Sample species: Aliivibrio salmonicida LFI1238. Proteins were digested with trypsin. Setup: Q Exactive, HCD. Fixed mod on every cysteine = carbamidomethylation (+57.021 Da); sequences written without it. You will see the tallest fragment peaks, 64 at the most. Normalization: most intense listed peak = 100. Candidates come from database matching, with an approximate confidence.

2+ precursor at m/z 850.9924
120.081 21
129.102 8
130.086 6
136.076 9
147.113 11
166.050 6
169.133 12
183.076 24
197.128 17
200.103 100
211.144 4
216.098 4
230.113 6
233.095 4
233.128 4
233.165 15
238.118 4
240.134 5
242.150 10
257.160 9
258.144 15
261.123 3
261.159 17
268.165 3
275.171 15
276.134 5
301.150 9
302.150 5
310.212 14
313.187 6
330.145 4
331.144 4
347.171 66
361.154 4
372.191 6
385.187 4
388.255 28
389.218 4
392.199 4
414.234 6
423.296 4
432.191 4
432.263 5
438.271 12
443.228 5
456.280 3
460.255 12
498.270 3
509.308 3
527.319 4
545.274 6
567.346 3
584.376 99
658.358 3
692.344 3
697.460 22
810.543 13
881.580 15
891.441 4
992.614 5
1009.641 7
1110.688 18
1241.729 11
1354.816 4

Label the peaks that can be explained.
147.113 y1; 275.171 y2; 388.255 y3; 584.376 y5; 697.460 y6; 810.543 y7; 881.580 y8; 1009.641 y9; 1110.688 y10; 1241.729 y11; 1354.816 y12; 200.103 b2; 347.171 b3; 460.255 b4; 692.344 b6; 891.441 b8; 129.102 y1-H2O; 130.086 y1-NH3; 257.160 y2-H2O; 258.144 y2-NH3; 567.346 y5-NH3; 992.614 y9-NH3; 183.076 b2-NH3; 330.145 b3-NH3; 443.228 b4-NH3; 432.263 a4; 169.133 internal-PV-CO; 197.128 internal-PV; 211.144 internal-LP; 230.113 internal-TQ; 233.095 internal-MT; 233.165 internal-FL-CO; 242.150 internal-LQ; 261.159 internal-FL; 276.134 internal-QF; 301.150 internal-TQA; 310.212 internal-LPV; 313.187 internal-QAL; 361.154 internal-MTQ; 389.218 internal-QFL; 392.199 internal-FLM; 414.234 internal-TQAL; 423.296 internal-LLPV; 432.191 internal-MTQA; 438.271 internal-PVLQ; 120.081 imm F

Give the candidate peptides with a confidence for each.
AQFLMTQALLPVLQK (confidence 0.99)

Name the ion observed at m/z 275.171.
m/z 275.171 is assigned as y2, that is, the last 2 residues (QK), charge 1+.

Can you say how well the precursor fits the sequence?
The mass error is +0.4 ppm, as the calculated m/z is 850.9920.

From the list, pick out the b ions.
b2, b3, b4, b6 and b8.

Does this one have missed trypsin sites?
None present.